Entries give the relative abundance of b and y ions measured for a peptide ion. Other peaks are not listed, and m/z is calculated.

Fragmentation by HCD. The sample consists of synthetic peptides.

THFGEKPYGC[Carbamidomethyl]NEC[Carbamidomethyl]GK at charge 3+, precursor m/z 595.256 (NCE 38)
m/z 147.113 (10.0) y1
m/z 204.134 (18.0) y2
m/z 239.114 (100.0) b2
m/z 364.165 (31.0) y3
m/z 386.182 (18.0) b3
m/z 399.201 (2.0) b7 2+
m/z 443.204 (5.0) b4
m/z 493.208 (8.0) y4
m/z 542.713 (9.0) y9 2+
m/z 572.246 (7.0) b5
m/z 589.258 (3.0) b10 2+
m/z 606.760 (7.0) y10 2+
m/z 607.250 (15.0) y5
m/z 646.280 (2.0) b11 2+
m/z 699.792 (3.0) y12 2+
m/z 767.281 (7.0) y6
m/z 773.327 (8.0) y13 2+
m/z 824.303 (36.0) y7
m/z 987.366 (20.0) y8
m/z 1084.419 (51.0) y9
m/z 1212.514 (1.0) y10

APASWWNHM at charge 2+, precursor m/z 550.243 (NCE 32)
m/z 150.058 (8.0) y1
m/z 169.097 (100.0) b2
m/z 240.134 (18.0) b3
m/z 287.117 (62.0) y2
m/z 327.166 (9.0) b4
m/z 387.163 (4.0) y5 2+
m/z 401.160 (41.0) y3
m/z 513.246 (3.0) b5
m/z 514.724 (77.0) y8 2+
m/z 587.240 (44.0) y4
m/z 773.319 (31.0) y5
m/z 860.351 (81.0) y6
m/z 931.388 (95.0) y7
m/z 1028.441 (11.0) y8

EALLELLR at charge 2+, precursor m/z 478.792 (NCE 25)
m/z 175.119 (8.0) y1
m/z 201.087 (23.0) b2
m/z 288.203 (17.0) y2
m/z 314.171 (13.0) b3
m/z 322.211 (14.0) y5 2+
m/z 378.753 (16.0) y6 2+
m/z 401.287 (43.0) y3
m/z 427.255 (3.0) b4
m/z 530.330 (100.0) y4
m/z 643.414 (61.0) y5
m/z 756.498 (28.0) y6
m/z 827.535 (2.0) y7

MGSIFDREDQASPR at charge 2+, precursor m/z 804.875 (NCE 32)
m/z 175.119 (17.0) y1
m/z 189.069 (9.0) b2
m/z 272.172 (21.0) y2
m/z 276.101 (20.0) b3
m/z 359.204 (8.0) y3
m/z 389.185 (2.0) b4
m/z 430.241 (7.0) y4
m/z 479.739 (100.0) y8 2+
m/z 537.252 (3.0) y9 2+
m/z 558.299 (81.0) y5
m/z 610.786 (2.0) y10 2+
m/z 651.281 (5.0) b6
m/z 667.328 (3.0) y11 2+
m/z 673.326 (11.0) y6
m/z 710.844 (5.0) y12 2+
m/z 739.355 (3.0) y13 2+
m/z 802.369 (14.0) y7
m/z 807.382 (3.0) b7
m/z 936.424 (5.0) b8
m/z 958.470 (2.0) y8
m/z 1051.451 (58.0) b9
m/z 1179.510 (7.0) b10
m/z 1250.547 (7.0) b11
m/z 1337.579 (16.0) b12